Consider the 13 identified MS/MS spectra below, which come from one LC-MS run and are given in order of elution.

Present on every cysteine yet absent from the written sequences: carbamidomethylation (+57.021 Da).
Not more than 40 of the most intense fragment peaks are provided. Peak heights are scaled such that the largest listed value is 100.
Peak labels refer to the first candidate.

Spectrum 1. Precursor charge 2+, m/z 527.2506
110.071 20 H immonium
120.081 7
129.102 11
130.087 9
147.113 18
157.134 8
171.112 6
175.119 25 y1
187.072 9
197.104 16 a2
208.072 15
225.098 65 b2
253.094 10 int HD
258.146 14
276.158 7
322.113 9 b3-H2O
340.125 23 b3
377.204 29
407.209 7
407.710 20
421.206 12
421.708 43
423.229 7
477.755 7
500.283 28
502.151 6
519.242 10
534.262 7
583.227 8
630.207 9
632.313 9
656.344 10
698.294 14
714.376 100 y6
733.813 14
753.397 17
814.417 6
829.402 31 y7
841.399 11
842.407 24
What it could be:
1) SHDPEEAIR (fairly high, 90%)

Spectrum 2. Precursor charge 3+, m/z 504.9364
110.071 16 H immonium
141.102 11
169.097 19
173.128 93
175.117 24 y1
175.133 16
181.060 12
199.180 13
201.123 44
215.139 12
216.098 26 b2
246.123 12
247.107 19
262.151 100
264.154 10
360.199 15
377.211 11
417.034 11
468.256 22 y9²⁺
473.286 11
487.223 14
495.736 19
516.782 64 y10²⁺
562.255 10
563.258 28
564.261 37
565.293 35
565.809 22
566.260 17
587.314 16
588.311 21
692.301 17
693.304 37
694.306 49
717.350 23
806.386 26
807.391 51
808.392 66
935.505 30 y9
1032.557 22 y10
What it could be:
1) SQPAPPPLTHASGPR (fairly high, 90%)

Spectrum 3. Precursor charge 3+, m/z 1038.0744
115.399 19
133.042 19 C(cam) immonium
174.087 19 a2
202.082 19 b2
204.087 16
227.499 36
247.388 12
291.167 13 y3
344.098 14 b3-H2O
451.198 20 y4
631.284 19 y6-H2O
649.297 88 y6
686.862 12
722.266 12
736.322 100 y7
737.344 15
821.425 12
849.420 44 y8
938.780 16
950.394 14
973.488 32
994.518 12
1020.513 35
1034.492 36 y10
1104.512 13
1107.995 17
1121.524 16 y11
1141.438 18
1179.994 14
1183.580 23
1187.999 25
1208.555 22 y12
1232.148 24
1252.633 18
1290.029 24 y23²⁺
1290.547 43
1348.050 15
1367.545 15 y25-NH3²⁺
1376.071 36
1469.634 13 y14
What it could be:
1) NSCGDGFCSRPNMCTCSSGQISPTCGSK (fairly high, 90%)

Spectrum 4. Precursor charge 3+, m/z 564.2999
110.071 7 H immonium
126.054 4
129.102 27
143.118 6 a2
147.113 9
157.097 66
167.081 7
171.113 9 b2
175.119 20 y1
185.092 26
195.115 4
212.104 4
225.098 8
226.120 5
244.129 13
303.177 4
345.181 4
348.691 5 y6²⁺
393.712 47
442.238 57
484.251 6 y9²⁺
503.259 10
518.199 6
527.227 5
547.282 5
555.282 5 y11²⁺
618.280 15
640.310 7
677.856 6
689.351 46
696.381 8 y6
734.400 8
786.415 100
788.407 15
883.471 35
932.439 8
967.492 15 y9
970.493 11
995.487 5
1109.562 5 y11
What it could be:
1) AVNPSLAAPSSPSLSHR (fairly high, 90%)

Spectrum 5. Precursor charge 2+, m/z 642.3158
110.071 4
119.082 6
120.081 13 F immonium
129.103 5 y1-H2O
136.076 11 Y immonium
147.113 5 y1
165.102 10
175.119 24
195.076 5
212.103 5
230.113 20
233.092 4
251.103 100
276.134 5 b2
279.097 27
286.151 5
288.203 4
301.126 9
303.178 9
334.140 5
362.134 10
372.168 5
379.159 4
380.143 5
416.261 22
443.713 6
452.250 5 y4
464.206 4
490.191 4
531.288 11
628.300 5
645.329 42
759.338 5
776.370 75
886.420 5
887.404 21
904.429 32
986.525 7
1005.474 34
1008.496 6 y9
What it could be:
1) FQEEANIYAAK (fairly high, 85%)
2) something else (very low, 15%)
Probably co-isolated: DYTQMNDLQR [z=2] - y1 175.119, b2 279.097, y2 303.178, b3 380.143, y3 416.261, y4 531.288, y5 645.329, y6 776.370, y7 904.429, y8 1005.474

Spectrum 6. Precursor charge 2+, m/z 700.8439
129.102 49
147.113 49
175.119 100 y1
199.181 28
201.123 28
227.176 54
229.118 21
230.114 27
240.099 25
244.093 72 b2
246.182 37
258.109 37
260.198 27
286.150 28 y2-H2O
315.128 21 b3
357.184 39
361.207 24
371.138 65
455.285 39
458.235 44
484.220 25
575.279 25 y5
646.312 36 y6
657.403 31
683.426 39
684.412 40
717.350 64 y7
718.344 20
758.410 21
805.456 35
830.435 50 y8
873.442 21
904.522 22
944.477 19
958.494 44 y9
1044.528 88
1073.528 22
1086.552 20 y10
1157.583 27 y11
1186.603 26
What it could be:
1) DQAQQLAAAAEER (high, 99%)

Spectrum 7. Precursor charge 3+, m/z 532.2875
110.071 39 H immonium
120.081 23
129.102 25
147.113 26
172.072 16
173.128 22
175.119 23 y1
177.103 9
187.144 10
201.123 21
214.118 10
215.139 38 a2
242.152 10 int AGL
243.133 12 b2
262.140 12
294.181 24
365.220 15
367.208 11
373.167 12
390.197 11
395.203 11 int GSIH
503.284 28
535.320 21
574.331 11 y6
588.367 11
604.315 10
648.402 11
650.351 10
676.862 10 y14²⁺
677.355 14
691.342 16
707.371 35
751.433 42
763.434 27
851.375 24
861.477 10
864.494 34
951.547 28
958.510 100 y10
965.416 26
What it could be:
1) LEGSIHPGMVAGLASR (fairly high, 90%)
Probably co-isolated: NGQDLGIAFK [z=2] - y1 147.113, b2 172.072, y2 294.181, y3 365.220, y5 535.320, y6 648.402, y7 763.434

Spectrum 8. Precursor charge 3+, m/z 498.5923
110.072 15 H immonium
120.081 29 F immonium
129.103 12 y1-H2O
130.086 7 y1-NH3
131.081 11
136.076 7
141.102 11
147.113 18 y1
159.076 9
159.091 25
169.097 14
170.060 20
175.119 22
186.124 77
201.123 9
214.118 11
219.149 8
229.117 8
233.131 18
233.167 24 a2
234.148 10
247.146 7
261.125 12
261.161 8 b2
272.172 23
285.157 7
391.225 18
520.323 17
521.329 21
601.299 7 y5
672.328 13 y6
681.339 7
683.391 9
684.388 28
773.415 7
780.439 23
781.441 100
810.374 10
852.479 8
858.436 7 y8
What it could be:
1) IFVEFSVASETHK (fairly high, 90%)

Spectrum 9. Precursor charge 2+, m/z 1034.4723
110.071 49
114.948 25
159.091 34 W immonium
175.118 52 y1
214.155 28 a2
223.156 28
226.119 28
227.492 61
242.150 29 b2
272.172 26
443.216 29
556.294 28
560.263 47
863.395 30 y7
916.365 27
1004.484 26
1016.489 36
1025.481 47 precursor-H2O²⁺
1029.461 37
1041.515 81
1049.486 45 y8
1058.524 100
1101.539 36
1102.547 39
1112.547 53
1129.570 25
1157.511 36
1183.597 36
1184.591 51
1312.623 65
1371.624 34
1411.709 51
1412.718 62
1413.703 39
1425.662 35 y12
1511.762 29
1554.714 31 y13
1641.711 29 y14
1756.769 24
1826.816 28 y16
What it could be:
1) QIANSEGGYVWQVTDMNR (fairly high, 90%)

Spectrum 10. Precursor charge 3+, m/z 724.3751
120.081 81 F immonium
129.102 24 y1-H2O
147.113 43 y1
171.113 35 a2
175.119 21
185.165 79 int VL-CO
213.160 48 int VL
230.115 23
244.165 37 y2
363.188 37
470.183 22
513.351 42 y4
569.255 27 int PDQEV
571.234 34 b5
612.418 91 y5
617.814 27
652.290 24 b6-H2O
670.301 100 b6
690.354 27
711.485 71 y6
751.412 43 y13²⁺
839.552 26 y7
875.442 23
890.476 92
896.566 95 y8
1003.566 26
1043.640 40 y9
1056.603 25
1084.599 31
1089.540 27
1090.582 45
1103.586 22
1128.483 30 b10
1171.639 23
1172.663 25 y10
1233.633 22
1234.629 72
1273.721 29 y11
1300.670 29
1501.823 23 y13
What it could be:
1) TPDQEVPMTEFGQVVLRPK (high, 99%)

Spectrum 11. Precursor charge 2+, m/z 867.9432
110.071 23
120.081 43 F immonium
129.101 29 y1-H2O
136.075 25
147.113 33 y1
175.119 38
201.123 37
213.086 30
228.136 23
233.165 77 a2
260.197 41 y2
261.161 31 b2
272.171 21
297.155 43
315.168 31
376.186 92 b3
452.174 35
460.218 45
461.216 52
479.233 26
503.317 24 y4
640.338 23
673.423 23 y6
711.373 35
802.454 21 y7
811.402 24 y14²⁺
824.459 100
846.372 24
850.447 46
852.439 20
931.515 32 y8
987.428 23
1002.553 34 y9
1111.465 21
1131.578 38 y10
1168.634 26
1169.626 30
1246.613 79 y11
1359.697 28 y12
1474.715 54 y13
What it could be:
1) IFDIDEAEEGIKDLK (high, 99%)

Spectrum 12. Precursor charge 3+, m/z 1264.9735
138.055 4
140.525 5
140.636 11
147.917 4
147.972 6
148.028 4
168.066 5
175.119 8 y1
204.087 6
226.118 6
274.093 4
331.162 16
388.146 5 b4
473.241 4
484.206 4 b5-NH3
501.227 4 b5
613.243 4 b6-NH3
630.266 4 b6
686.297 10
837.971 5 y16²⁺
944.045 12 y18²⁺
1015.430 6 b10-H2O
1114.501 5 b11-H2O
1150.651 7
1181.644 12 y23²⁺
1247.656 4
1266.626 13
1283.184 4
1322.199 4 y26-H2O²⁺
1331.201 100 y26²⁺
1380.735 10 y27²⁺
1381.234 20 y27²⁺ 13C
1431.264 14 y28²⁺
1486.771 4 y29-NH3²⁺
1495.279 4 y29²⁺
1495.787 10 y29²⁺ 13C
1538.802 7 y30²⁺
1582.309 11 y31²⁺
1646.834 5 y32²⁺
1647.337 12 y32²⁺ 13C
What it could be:
1) TDNGLESSQTVPSDSTATDIVGLRPGTSYQVAVSALR (fairly high, 90%)

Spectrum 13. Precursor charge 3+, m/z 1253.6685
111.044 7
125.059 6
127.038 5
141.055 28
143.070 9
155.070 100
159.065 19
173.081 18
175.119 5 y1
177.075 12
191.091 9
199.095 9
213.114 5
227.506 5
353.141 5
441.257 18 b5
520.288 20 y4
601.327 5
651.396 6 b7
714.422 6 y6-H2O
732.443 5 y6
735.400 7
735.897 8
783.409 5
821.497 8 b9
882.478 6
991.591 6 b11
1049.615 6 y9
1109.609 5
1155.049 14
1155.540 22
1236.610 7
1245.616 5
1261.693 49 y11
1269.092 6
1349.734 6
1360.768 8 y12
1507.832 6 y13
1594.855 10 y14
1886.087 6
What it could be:
1) RGGAVPIGIGIGNADITEMQTLSFVPDFAVVIPTFR (fairly high, 90%)

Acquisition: Sample organism: Bos taurus. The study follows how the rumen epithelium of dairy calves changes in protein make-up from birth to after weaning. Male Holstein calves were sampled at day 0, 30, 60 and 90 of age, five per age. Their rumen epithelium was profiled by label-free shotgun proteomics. The proteins underwent trypsin digestion. Instrument: Q Exactive HF, HCD.